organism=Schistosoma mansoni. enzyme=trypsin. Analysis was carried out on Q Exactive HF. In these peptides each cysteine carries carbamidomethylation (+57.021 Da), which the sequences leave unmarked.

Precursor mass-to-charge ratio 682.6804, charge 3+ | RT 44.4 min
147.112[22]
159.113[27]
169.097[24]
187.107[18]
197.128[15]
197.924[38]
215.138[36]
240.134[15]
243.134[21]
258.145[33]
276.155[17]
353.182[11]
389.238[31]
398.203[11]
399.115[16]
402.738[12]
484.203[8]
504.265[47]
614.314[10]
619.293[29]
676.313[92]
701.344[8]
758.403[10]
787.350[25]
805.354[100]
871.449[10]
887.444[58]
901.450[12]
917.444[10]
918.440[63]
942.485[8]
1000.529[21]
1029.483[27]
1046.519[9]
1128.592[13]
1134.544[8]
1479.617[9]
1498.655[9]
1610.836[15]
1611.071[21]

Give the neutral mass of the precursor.
By the relation M = (m/z − 1.00728) × 3, M is 2045.019 Da.

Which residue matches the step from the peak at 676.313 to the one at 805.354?
Gap 129.041: glutamate (E), residue mass 129.043.

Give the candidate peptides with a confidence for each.
VSATGVKDEIQIEGN[Deamidated]DIEK - 0.98

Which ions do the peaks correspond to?
147.11 y1
159.11 a2
169.10 b2-H2O
187.11 b2
215.14 int. EI-CO
240.13 b3-H2O
243.13 int. EI
258.15 b3
276.16 y2
389.24 y3
398.20 b5-H2O
504.27 y4
619.29 y5
676.31 y6
758.40 b8
787.35 y7-H2O
805.35 y7
887.44 b9
918.44 y8
1000.53 b10
1128.59 b11

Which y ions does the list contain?
y1, y2, y3, y4, y5, y6, y7 and y8.

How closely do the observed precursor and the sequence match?
Error +1.4 ppm vs. calculated m/z 682.6794.

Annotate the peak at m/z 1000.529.
At m/z 1000.529: b10, corresponding to the first 10 residues (VSATGVKDEI), charge 1+.